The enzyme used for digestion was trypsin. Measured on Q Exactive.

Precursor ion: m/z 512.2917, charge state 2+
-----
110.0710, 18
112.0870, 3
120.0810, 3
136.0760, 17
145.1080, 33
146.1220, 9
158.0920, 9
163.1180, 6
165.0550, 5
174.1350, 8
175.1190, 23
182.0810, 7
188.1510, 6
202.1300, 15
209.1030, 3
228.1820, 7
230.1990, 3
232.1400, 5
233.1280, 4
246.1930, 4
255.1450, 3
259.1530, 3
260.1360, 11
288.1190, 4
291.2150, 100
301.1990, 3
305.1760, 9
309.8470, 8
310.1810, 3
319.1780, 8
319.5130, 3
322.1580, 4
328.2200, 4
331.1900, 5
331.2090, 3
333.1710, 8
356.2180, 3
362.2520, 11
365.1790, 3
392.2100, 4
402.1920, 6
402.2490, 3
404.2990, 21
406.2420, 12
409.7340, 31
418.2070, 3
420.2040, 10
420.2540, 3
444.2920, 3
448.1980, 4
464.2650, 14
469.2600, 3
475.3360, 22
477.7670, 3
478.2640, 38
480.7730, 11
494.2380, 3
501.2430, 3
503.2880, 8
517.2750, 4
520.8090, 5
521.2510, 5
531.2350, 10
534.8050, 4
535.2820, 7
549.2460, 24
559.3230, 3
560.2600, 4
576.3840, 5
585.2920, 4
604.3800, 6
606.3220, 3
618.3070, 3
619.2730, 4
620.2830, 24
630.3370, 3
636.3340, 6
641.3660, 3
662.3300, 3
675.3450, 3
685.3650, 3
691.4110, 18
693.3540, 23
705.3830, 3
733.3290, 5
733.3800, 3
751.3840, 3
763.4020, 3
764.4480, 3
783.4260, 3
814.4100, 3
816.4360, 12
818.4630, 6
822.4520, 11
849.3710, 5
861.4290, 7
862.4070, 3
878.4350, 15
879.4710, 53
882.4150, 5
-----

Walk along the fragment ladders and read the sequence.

The precursor sits at m/z 512.2917 with charge 2+, so the neutral mass is 1022.569 Da.

Start at 19.018 (water plus a proton) and follow the y series from the C-terminus:
y1 291.2150: +272.1972 = K(+144.10)
y2 404.2990: +113.0840 = L/I
y3 475.3360: +71.0370 = A
y4 604.3800: +129.0440 = E
y5 691.4110: +87.0310 = S
y6 822.4520: +131.0410 = M
Going from the last y ion to the whole peptide (MH+): 201.12 = G with the terminal +144.10

b series, read from the N-terminus, beginning at a proton (1.007):
b1 202.1300: +201.1227 = G with the terminal +144.10
b2 333.1710: +131.0410 = M
b3 420.2040: +87.0330 = S
b4 549.2460: +129.0420 = E
b5 620.2830: +71.0370 = A
Difference between MH+ less water and the last b ion: 385.28 = maybe K(+144.10) + L/I; order not shown

Match = [+144.1021]-GMSEALK[+144.1021], mass (calc.) = 1022.567 Da. The ladders do not distinguish L from I.

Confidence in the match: confident, 99%
Peak labels: 291.2150 -> y1, 145.1080 -> whole tag, 549.2460 -> b4, 620.2830 -> b5, 475.3360 -> y3, 404.2990 -> y2, 691.4110 -> y5, 202.1300 -> b1, 822.4520 -> y6, 420.2040 -> b3, 531.2350 -> b4-H2O, 305.1760 -> a2, 333.1710 -> b2, 174.1350 -> a1, 503.2880 -> parent-H2O^2, 604.3800 -> y4, 402.1920 -> b3-H2O, 521.2510 -> a4, 288.1190 -> SEA internal, 392.2100 -> a3